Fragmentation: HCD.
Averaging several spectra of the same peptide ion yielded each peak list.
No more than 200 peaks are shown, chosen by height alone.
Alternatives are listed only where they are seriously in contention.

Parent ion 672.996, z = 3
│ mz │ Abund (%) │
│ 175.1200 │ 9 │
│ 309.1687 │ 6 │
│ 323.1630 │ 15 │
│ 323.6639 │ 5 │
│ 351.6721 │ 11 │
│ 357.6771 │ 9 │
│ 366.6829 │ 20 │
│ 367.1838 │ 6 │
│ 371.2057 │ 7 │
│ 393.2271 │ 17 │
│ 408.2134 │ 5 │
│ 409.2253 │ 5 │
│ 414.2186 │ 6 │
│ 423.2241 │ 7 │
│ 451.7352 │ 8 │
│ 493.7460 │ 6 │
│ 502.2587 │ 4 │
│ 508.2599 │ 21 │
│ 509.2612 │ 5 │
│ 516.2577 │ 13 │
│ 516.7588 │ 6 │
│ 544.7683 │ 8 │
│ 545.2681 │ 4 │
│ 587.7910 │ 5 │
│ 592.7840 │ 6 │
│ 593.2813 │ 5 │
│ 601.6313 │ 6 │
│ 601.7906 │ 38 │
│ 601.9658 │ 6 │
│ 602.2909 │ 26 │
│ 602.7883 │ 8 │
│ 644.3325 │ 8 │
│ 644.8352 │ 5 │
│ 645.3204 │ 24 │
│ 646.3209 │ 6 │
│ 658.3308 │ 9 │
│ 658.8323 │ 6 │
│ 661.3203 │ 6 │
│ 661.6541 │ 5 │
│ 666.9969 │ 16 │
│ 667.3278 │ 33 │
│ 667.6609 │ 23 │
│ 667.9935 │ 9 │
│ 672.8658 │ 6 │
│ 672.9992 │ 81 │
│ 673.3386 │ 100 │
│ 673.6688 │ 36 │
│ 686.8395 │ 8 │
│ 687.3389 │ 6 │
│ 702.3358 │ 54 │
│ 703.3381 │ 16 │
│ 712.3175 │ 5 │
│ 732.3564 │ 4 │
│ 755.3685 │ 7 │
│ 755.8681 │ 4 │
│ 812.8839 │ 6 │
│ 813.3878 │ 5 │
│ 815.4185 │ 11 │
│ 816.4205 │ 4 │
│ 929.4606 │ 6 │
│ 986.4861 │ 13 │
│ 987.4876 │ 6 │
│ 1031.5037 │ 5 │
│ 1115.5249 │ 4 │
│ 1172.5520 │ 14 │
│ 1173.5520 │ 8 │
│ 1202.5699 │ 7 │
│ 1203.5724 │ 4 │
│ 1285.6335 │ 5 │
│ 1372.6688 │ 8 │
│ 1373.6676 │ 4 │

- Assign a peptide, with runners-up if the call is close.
  VDRHHSLGEGNIGHDAFR
P(correct): 99%

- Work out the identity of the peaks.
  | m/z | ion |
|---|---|
| 175.1200 | y1 |
| 323.1630 | b5^2+ |
| 323.6639 | b5^2+ M+1 |
| 351.6721 | y6^2+ |
| 357.6771 | b6-H2O^2+ |
| 366.6829 | b6^2+ |
| 367.1838 | b6^2+ M+1 |
| 371.2057 | b3 |
| 393.2271 | y3 |
| 408.2134 | y7^2+ |
| 414.2186 | b7-H2O^2+ |
| 423.2241 | b7^2+ |
| 451.7352 | b8^2+ |
| 493.7460 | y9^2+ |
| 508.2599 | b4 |
| 509.2612 | b4 M+1 |
| 516.2577 | b9^2+ |
| 516.7588 | b9^2+ M+1 |
| 544.7683 | b10^2+ |
| 545.2681 | b10^2+ M+1 |
| 592.7840 | b11-H2O^2+ |
| 593.2813 | b11-H2O^2+ M+1 |
| 601.6313 | y16^3+ |
| 601.7906 | b11^2+ |
| 601.9658 | y16^3+ M+1 |
| 602.2909 | b11^2+ M+1 |
| 602.7883 | b11^2+ M+2 |
| 645.3204 | b5 |
| 646.3209 | b5 M+1 |
| 658.3308 | b12^2+ |
| 658.8323 | b12^2+ M+1 |
| 666.9969 | precursor-H2O^3+ |
| 667.3278 | precursor-NH3^3+ |
| 667.6609 | precursor-NH3^3+ M+1 |
| 667.9935 | precursor-NH3^3+ M+2 |
| 672.9992 | precursor^3+ |
| 673.3386 | precursor^3+ M+1 |
| 673.6688 | precursor^3+ M+2 |
| 686.8395 | b13^2+ |
| 687.3389 | b13^2+ M+1 |
| 702.3358 | y6 |
| 703.3381 | y6 M+1 |
| 732.3564 | b6 |
| 755.3685 | b14^2+ |
| 755.8681 | b14^2+ M+1 |
| 812.8839 | b15^2+ |
| 813.3878 | b15^2+ M+1 |
| 815.4185 | y7 |
| 816.4205 | y7 M+1 |
| 929.4606 | y8 |
| 986.4861 | y9 |
| 987.4876 | y9 M+1 |
| 1031.5037 | b9 |
| 1115.5249 | y10 |
| 1172.5520 | y11 |
| 1173.5520 | y11 M+1 |
| 1202.5699 | b11 |
| 1203.5724 | b11 M+1 |
| 1285.6335 | y12 |
| 1372.6688 | b13 |
| 1373.6676 | b13 M+1 |